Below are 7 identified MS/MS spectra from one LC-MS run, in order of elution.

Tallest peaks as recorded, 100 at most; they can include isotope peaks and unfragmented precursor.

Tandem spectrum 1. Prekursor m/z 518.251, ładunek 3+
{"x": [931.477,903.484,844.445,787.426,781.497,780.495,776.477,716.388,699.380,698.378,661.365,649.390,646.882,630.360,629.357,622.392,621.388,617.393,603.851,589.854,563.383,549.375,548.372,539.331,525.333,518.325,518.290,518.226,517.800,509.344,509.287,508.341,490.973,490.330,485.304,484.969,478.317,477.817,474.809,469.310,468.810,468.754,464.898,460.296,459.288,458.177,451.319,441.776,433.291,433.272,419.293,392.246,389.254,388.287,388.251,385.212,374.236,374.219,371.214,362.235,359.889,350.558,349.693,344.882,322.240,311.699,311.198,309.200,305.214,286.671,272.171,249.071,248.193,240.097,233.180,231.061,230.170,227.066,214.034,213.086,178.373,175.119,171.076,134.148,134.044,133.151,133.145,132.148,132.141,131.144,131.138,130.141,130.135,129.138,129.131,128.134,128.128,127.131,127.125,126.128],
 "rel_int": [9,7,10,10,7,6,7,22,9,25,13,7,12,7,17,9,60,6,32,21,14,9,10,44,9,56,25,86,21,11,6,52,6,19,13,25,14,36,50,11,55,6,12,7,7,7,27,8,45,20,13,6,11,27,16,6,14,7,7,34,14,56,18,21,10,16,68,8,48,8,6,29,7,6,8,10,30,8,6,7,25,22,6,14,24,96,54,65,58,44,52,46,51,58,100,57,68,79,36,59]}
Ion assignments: y2 (249.071), b1 (433.272), b2^2+ (433.291), y2-H2O (231.061), b3-H3PO4^2+ (474.809), b4-H3PO4^2+ (539.331), b5-H3PO4^2+ (603.851), b6-H3PO4^2+ (661.365), tag ion (305.214), tag reporter (126.128), tag reporter (127.125), tag reporter (127.131), tag reporter (128.128), tag reporter (128.134), tag reporter (129.131), tag reporter (129.138), tag reporter (130.135), tag reporter (130.141), tag reporter (131.138), tag reporter (131.144), tag reporter (132.141), tag reporter (132.148), tag reporter (133.145), tag reporter (133.151), tag reporter (134.148)
Candidate: (+304.21)-QK(+304.21)T(+79.97)EEDD
Confidence: confident
Other possibilities: -
Measured neutral mass: 1551.731 Da

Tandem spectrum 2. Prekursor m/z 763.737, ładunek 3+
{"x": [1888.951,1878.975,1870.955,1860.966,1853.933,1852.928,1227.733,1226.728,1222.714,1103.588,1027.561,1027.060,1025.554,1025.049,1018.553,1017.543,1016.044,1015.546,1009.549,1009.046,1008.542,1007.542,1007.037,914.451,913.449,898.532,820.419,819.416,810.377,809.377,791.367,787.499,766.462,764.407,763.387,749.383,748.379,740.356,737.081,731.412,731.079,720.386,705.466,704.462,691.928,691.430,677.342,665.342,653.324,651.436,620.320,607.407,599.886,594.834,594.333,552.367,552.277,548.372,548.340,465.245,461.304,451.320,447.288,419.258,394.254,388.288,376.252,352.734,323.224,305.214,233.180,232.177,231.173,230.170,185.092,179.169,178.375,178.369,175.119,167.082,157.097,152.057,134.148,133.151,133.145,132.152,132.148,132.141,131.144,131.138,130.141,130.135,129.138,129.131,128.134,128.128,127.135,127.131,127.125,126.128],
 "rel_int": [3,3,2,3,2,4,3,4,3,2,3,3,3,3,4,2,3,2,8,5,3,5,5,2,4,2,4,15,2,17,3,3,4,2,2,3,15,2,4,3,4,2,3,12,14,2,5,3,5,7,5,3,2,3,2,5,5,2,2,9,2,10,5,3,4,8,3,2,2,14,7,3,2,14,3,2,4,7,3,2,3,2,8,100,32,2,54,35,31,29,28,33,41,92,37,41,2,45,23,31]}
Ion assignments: y1 (451.320), y2 (552.367), y3 (651.436), y4 (766.462), y5^2+ (599.886), y7^2+ (691.928), b1 (465.245), b2 (552.277), b3 (653.324), b4 (740.356), b5-H3PO4 (809.377), p-H3PO4^3+ (731.079), tag ion (305.214), tag reporter (126.128), tag reporter (127.125), tag reporter (127.131), tag reporter (127.135), tag reporter (128.128), tag reporter (128.134), tag reporter (129.131), tag reporter (129.138), tag reporter (130.135), tag reporter (130.141), tag reporter (131.138), tag reporter (131.144), tag reporter (132.141), tag reporter (132.148), tag reporter (132.152), tag reporter (133.145), tag reporter (133.151), tag reporter (134.148), p-H3PO4^3+ 13C (731.412), b5-H3PO4 13C (810.377)
Candidate: (+304.21)-C(+57.02)STSS(+79.97)PSK(+304.21)DVTK(+304.21)
Confidence: confident
Other possibilities: -
Protein match: Centrosomal protein of 170 kDa (Cep170, Q6A065)
Measured neutral mass: 2288.189 Da

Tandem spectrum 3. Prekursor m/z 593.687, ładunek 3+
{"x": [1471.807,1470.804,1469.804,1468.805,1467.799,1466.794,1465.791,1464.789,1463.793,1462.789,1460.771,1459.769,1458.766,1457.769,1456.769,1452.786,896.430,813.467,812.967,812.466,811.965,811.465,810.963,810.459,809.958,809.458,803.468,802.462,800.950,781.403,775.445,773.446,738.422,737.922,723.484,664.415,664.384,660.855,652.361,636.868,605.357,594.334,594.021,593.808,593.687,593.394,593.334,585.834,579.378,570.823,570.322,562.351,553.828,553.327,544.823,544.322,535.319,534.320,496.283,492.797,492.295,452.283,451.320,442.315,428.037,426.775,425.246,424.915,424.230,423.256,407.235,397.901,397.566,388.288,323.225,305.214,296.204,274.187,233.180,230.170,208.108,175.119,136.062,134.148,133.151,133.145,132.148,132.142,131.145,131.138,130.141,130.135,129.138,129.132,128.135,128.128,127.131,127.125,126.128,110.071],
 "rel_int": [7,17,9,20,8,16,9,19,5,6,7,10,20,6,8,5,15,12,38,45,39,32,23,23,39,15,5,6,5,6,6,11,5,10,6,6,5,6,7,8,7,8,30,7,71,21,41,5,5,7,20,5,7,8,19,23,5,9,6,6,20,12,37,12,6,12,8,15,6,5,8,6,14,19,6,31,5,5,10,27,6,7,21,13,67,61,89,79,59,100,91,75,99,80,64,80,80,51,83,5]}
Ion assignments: y1 (451.320), y2^2+ (442.315), y6^2+ (664.384), b1 (452.283), b3 (652.361), b4 (781.403), b5 (896.430), p^3+ (593.687), tag ion (305.214), tag reporter (126.128), tag reporter (127.125), tag reporter (127.131), tag reporter (128.128), tag reporter (128.135), tag reporter (129.132), tag reporter (129.138), tag reporter (130.135), tag reporter (130.141), tag reporter (131.138), tag reporter (131.145), tag reporter (132.142), tag reporter (132.148), tag reporter (133.145), tag reporter (133.151), tag reporter (134.148), p^3+ 13C (594.021)
Candidate: (+304.21)-FAEEDK(+304.21)K(+304.21)
Confidence: fairly confident
Other possibilities: -
Protein match: Endoplasmic reticulum chaperone BiP (Hspa5, P20029)
Measured neutral mass: 1778.039 Da

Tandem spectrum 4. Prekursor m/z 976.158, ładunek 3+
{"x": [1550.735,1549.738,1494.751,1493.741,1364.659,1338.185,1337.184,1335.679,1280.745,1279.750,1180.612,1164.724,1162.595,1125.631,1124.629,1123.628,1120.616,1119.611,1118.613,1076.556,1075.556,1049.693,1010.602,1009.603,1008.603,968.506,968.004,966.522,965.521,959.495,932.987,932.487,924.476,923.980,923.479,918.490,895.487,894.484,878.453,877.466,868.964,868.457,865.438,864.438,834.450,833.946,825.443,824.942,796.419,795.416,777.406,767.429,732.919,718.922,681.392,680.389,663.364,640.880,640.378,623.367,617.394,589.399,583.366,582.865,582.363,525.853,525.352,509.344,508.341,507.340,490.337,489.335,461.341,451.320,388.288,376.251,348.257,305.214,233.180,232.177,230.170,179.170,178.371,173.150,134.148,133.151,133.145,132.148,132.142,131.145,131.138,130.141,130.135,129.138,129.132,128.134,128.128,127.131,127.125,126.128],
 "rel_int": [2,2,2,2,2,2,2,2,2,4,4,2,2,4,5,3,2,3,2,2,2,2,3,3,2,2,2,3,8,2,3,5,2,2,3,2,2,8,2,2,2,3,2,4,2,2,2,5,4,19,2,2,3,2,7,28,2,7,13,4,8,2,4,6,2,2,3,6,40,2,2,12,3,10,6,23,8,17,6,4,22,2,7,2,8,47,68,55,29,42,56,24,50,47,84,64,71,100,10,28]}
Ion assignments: y1 (451.320), y2 (508.341), y3 (623.367), y4 (680.389), y5 (795.416), y6 (894.484), y7 (965.521), y9 (1180.612), b1 (376.251), b2 (489.335), b3 (617.394), b4 (1049.693), b4^2+ (525.352), b5 (1164.724), b5^2+ (582.865), b6 (1279.750), b6^2+ (640.378), b8^2+ (732.919), y4-NH3 (663.364), y5-H2O (777.406), y6-NH3 (877.466), y8-NH3 (1076.556), y9-H2O (1162.595), y11-H3PO4 (1364.659), y13-H3PO4 (1549.738), b9-H3PO4^2+ (767.429), b10-H3PO4^2+ (824.942), b11-H3PO4^2+ (868.457), b12-H3PO4^2+ (932.487), b13-H3PO4^2+ (968.004), a1 (348.257), a2 (461.341), a3 (589.399), tag ion (305.214), tag reporter (126.128), tag reporter (127.125), tag reporter (127.131), tag reporter (128.128), tag reporter (128.134), tag reporter (129.132), tag reporter (129.138), tag reporter (130.135), tag reporter (130.141), tag reporter (131.138), tag reporter (131.145), tag reporter (132.142), tag reporter (132.148), tag reporter (133.145), tag reporter (133.151), tag reporter (134.148), b2 13C (490.337), y2 13C (509.344), b4^2+ 13C (525.853), b5^2+ 13C (583.366), b6^2+ 13C (640.880), y4 13C (681.392), y5 13C (796.419), b10-H3PO4^2+ 13C (825.443), b11-H3PO4^2+ 13C (868.964), y6 13C (895.487), b12-H3PO4^2+ 13C (932.987), y7 13C (966.522), b13-H3PO4^2+ 13C (968.506), b6 13C (1280.745), y13-H3PO4 13C (1550.735)
Candidate: (+304.21)-AIQK(+304.21)DDGQS(+79.97)DSQAVDGDGK(+304.21)
Confidence: confident
Other possibilities: -
Protein match: Chromogranin-A (Chga, P26339)
Measured neutral mass: 2925.452 Da

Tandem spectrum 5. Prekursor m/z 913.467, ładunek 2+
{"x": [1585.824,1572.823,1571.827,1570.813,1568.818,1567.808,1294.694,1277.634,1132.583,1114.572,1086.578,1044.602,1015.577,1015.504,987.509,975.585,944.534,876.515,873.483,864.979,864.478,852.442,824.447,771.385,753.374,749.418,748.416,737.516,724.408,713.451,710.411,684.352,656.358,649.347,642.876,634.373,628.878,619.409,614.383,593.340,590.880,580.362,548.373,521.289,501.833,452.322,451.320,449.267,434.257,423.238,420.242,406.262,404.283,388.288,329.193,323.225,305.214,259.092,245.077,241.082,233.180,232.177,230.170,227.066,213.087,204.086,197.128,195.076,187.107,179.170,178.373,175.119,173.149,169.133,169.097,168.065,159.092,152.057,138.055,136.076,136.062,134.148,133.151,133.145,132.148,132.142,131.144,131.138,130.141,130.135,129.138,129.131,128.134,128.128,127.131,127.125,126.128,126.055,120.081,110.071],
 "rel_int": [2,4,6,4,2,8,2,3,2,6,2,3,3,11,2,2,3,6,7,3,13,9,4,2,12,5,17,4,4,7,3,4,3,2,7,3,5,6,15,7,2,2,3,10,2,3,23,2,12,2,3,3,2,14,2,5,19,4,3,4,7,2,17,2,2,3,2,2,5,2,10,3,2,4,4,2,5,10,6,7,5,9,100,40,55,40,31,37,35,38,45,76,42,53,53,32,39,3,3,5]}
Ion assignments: y1 (451.320), y2 (614.383), y3 (713.451), y4 (876.515), y5 (975.585), b1 (434.257), b2 (521.289), b3 (684.352), y6-H3PO4 (1044.602), y8-H3PO4 (1294.694), b4-H3PO4 (753.374), b5-H3PO4 (852.442), b6-H3PO4 (1015.504), b7-H3PO4 (1114.572), b8-H3PO4 (1277.634), a1 (406.262), a3 (656.358), p-H3PO4^2+ (864.478), Imm-Y (136.076), tag ion (305.214), tag reporter (126.128), tag reporter (127.125), tag reporter (127.131), tag reporter (128.128), tag reporter (128.134), tag reporter (129.131), tag reporter (129.138), tag reporter (130.135), tag reporter (130.141), tag reporter (131.138), tag reporter (131.144), tag reporter (132.142), tag reporter (132.148), tag reporter (133.145), tag reporter (133.151), tag reporter (134.148), y1 13C (452.322), p-H3PO4^2+ 13C (864.979)
Candidate: (+304.21)-ESYS(+79.97)VYVYK(+304.21)
Confidence: confident
Other possibilities: -
Measured neutral mass: 1824.919 Da

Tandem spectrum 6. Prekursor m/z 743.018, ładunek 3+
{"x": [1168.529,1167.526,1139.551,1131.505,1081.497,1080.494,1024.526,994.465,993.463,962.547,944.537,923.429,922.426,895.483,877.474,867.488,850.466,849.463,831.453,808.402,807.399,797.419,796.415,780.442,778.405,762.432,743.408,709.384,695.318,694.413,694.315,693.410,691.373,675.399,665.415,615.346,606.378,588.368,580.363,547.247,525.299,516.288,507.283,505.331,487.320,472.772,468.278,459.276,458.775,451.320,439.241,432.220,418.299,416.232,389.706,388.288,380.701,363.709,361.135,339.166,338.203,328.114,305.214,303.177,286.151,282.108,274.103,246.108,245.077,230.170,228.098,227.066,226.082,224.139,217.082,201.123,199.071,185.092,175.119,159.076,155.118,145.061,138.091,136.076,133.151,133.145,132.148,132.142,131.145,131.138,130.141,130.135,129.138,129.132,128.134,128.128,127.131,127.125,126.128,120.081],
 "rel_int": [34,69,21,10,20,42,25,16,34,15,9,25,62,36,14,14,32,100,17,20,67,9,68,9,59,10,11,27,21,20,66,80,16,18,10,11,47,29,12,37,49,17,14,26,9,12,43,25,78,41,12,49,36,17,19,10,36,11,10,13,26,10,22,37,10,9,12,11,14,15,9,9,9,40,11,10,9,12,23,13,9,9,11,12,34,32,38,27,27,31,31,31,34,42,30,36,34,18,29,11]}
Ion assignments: y1 (175.119), y2 (303.177), y3 (432.220), y4 (547.247), y5 (694.315), y6 (807.399), y7 (922.426), y8 (993.463), y9 (1080.494), y10 (1167.526), b1 (418.299), b2 (505.331), b3 (606.378), b4 (693.410), b5 (780.442), y2-NH3 (286.151), b2-H2O (487.320), b3-H2O (588.368), b4-H2O (675.399), b5-H2O (762.432), b6-H3PO4 (849.463), b7-H3PO4 (962.547), a4 (665.415), SA internal (159.076), IS internal (201.123), DE-CO internal (217.082), DE-H2O internal (227.066), SSA-H2O internal (228.098), DE internal (245.077), SSA internal (246.108), SAD internal (274.103), SSAD internal (361.135), Imm-F (120.081), tag ion (305.214), tag reporter (126.128), tag reporter (127.125), tag reporter (127.131), tag reporter (128.128), tag reporter (128.134), tag reporter (129.132), tag reporter (129.138), tag reporter (130.135), tag reporter (130.141), tag reporter (131.138), tag reporter (131.145), tag reporter (132.142), tag reporter (132.148), tag reporter (133.145), tag reporter (133.151), b4 13C (694.413), y5 13C (695.318), y6 13C (808.402), b6-H3PO4 13C (850.466), y7 13C (923.429), y8 13C (994.465), y9 13C (1081.497), y10 13C (1168.529)
Candidate: (+304.21)-LSTSSS(+79.97)ISSADLFDEQR
Confidence: fairly confident
Other possibilities: (+304.21)-LSTSS(+79.97)SISSADLFDEQR (doubtful); (+304.21)-LSTSSSIS(+79.97)SADLFDEQR (doubtful)
Positional isomers that this scan does not fully resolve.
Protein match: ADP-ribosylation factor GTPase-activating protein 3 (Arfgap3, Q9D8S3)
Measured neutral mass: 2226.032 Da

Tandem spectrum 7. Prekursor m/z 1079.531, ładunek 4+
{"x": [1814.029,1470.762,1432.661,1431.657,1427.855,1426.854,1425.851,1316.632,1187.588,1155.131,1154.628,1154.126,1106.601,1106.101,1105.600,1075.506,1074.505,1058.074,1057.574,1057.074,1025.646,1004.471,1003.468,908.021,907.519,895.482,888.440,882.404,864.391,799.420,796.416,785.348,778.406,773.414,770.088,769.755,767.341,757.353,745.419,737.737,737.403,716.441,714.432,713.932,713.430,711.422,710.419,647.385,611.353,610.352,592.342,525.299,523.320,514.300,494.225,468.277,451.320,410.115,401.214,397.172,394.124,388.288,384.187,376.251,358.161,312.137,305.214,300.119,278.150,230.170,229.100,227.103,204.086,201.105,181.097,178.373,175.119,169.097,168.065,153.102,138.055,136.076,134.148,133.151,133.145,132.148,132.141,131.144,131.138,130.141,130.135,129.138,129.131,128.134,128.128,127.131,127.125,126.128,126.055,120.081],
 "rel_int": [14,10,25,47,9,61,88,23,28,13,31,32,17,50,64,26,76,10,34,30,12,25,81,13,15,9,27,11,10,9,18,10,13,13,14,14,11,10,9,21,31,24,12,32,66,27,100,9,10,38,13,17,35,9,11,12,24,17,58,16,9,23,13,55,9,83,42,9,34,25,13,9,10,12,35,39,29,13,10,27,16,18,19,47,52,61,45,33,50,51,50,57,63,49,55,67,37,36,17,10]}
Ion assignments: y1 (175.119), y3 (401.214), y4 (514.300), y6 (710.419), y9 (1425.851), y9^2+ (713.430), y13 (1814.029), y13^2+ (907.519), y16^2+ (1057.074), y17^2+ (1105.600), y17^3+ (737.403), y18^2+ (1154.126), y18^3+ (769.755), b1 (376.251), b2 (523.320), b3 (610.352), b4 (773.414), b5 (888.440), b6 (1003.468), b7 (1074.505), b8 (1187.588), b9 (1316.632), b10 (1431.657), y3-NH3 (384.187), b3-H2O (592.342), a4 (745.419), PA internal (169.097), PM-CO internal (201.105), PE internal (227.103), PM internal (229.100), PSD internal (300.119), LED internal (358.161), YDD internal (394.124), PPSD internal (397.172), PMT(+79.97) internal (410.115), PPPSD internal (494.225), PWK(+304.21) internal (716.441), PWK(+304.21)PVI internal (1025.646), Imm-F (120.081), Imm-Y (136.076), tag ion (305.214), tag reporter (126.128), tag reporter (127.125), tag reporter (127.131), tag reporter (128.128), tag reporter (128.134), tag reporter (129.131), tag reporter (129.138), tag reporter (130.135), tag reporter (130.141), tag reporter (131.138), tag reporter (131.144), tag reporter (132.141), tag reporter (132.148), tag reporter (133.145), tag reporter (133.151), tag reporter (134.148), b3 13C (611.353), y6 13C (711.422), y9^2+ 13C (713.932), y9^2+ 13C2 (714.432), y17^3+ 13C (737.737), y18^3+ 13C (770.088), y13^2+ 13C (908.021), b6 13C (1004.471), y16^2+ 13C (1057.574), y16^2+ 13C2 (1058.074), b7 13C (1075.506), y17^2+ 13C (1106.101), y17^2+ 13C2 (1106.601), y18^2+ 13C (1154.628), y18^2+ 13C2 (1155.131), y9 13C (1426.854), y9 13C2 (1427.855), b10 13C (1432.661)
Candidate: (+304.21)-AFSYDDALEDPAPMT(+79.97)PPPSDMGSIPWK(+304.21)PVIPER
Confidence: confident
Other possibilities: -
Measured neutral mass: 4314.095 Da

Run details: Species of origin: Mus musculus. The sample: material: pancreas tissue; extract: phosphopeptide enrichment (Fe-NTA). The peptides come from proteins digested with trypsin. The spectra come from Orbitrap Fusion Lumos, and fragmentation was by HCD.